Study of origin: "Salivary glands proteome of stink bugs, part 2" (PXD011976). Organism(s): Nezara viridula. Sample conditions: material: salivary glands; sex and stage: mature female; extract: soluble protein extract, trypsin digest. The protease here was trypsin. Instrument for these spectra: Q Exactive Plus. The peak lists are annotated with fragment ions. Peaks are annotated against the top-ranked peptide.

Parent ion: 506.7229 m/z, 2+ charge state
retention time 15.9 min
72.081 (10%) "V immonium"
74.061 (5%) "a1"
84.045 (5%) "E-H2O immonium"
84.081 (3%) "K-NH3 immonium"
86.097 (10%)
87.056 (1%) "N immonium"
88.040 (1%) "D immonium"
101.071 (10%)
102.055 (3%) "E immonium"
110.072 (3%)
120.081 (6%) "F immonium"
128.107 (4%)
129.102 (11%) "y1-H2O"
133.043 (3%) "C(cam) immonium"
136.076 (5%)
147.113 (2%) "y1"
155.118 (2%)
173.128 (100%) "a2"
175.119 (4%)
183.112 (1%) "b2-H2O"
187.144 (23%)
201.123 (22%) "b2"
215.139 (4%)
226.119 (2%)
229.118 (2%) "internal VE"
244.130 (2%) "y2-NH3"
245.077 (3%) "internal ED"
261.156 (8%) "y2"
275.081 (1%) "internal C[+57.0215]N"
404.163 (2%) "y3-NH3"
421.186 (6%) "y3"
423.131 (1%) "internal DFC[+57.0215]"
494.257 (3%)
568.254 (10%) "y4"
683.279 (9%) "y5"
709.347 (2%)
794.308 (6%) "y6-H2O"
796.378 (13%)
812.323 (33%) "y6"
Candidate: TVEDFC[+57.0215]NK
Confidence: near certain, 99%
Formula: C42H65N11O16S
Calculated monoisotopic mass: 1011.4331 Da
Taxon: Nezara viridula
Measured neutral mass: 1011.431 Da